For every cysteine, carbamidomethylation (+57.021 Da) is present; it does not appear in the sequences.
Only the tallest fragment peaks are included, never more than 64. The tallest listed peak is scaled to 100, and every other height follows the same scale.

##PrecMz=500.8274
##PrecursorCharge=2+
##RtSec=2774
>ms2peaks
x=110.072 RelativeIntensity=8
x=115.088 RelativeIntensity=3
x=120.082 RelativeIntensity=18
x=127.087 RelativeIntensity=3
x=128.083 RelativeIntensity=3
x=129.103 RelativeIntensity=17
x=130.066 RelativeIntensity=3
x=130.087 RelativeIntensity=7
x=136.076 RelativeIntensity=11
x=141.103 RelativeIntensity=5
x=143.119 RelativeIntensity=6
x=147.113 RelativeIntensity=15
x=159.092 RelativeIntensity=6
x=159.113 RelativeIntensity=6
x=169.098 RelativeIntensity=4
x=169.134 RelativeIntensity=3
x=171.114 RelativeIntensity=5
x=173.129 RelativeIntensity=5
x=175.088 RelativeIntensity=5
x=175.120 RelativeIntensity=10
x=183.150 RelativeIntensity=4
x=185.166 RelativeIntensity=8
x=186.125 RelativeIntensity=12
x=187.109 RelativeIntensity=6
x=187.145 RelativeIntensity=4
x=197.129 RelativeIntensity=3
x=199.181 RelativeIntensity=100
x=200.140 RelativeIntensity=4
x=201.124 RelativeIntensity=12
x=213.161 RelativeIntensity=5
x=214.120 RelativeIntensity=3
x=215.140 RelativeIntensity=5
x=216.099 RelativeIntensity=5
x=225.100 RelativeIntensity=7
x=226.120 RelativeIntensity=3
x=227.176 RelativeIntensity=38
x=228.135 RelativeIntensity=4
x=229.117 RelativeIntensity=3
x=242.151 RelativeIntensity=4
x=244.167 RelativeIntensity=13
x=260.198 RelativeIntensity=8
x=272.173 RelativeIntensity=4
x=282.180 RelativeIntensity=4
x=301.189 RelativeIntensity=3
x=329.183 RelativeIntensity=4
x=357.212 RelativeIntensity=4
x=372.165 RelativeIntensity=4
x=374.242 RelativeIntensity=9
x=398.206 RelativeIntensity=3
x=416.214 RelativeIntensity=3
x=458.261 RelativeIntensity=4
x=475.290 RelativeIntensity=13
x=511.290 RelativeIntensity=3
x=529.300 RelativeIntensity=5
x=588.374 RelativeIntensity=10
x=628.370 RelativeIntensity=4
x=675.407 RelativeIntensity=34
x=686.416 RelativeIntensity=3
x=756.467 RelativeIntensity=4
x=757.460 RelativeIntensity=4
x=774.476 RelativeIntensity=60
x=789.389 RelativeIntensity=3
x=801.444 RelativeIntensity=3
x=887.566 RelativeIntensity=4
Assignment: LIVSLTNLK
ID confidence: 99%
Theoretical neutral mass: 999.6328 Da | Bond coverage: 8 of 8 | Order taken from the database: none
What each peak is: 129.103: y1-H2O | 130.087: y1-NH3 | 147.113: y1 | 159.113: int. VS-CO | 169.098: int. VS-H2O | 173.129: int. SL-CO | 185.166: int. IV-CO | 187.109: int. VS | 187.145: int. LT-CO | 197.129: int. LT-H2O | 199.181: a2 | 200.140: int. NL-CO | 201.124: int. SL | 213.161: int. IV | 215.140: int. LT | 216.099: int. TN | 227.176: b2 | 228.135: int. NL | 260.198: y2 | 329.183: int. LTN | 357.212: y3-NH3 | 374.242: y3 | 416.214: int. SLTN | 458.261: y4-NH3 | 475.290: y4 | 588.374: y5 | 675.407: y6 | 756.467: y7-H2O | 774.476: y7 | 887.566: y8

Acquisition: The protease here was trypsin. MS2 spectra: HCD, acquired on Q Exactive HF-X.